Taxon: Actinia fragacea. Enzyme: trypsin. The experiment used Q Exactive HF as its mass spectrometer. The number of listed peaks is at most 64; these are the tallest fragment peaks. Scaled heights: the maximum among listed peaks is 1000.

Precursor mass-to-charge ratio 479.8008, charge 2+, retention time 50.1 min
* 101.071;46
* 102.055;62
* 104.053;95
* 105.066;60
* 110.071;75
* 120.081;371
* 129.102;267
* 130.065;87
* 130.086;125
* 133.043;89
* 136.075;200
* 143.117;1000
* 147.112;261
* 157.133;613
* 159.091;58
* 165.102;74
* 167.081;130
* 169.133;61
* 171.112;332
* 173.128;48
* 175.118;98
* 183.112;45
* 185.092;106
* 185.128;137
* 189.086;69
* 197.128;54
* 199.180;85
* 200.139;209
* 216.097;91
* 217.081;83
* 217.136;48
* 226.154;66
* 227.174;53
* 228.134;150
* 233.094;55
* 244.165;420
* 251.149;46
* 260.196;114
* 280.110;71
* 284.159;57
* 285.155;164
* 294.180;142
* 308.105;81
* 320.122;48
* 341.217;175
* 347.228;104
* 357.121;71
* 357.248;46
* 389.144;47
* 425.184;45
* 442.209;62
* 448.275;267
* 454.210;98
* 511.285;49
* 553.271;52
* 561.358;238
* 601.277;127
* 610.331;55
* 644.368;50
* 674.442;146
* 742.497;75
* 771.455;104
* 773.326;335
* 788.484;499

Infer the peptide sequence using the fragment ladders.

The 2+ precursor ion, m/z 479.8008, has neutral mass 957.587 Da.

Take water plus a proton (19.018) as the start and read the y series from the C-terminus:
y1 147.112: +128.094 = K
y2 260.196: +113.084 = L/I
y3 347.228: +87.032 = S
y4 448.275: +101.047 = T
y5 561.358: +113.083 = L/I
y6 674.442: +113.084 = L/I
y7 788.484: +114.042 = N
Subtract the last y ion from the whole peptide (MH+): 170.11 = a gap that fits A + V, or G + L/I (order open)

b ladder as read from the N-terminus, with a proton (1.007) as the base:
b2 171.112: +170.105 = a gap that fits A + V, or G + L/I (order open)
b3 285.155: +114.043 = N

The steps fix <170.105>NLLTSLK, where a mass stands for residues that they leave open. L stands for leucine or isoleucine, which have the same mass.

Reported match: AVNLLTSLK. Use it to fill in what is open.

AV accounts for the 170.105 gap (calc. 170.106).
Its calculated mass is 957.586 Da, and the precursor gives 957.587.

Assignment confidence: 99%
What each peak is: 129.102 = y1-H2O | 130.086 = y1-NH3 | 143.117 = a2 | 147.112 = y1 | 171.112 = b2 | 260.196 = y2 | 285.155 = b3 | 341.217 = int NLL | 347.228 = y3 | 448.275 = y4 | 561.358 = y5 | 674.442 = y6 | 771.455 = y7-NH3 | 788.484 = y7